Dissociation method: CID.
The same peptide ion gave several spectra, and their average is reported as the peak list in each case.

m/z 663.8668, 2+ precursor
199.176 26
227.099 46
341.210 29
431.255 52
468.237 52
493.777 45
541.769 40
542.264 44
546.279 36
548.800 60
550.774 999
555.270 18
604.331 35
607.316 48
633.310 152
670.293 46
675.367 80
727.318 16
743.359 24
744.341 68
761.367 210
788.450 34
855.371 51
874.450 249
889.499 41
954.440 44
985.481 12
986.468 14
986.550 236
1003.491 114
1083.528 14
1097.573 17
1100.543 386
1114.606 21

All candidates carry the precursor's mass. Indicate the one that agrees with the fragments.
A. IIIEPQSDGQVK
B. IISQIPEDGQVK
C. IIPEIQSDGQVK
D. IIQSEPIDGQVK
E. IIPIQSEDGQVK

Select C (IIPEIQSDGQVK).

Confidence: 0.99
Ion assignments:
199.176	a2
227.099	int. PE
431.255	y4
468.237	int. PEIQ
541.769	y10-H2O^2
542.264	y10-NH3^2
546.279	y5
550.774	y10^2
555.270	int. PEIQS
607.316	y11^2
633.310	y6
670.293	int. PEIQSD
743.359	y7-H2O
744.341	y7-NH3
761.367	y7
874.450	y8
985.481	y9-H2O
986.468	y9-NH3
1003.491	y9
1100.543	y10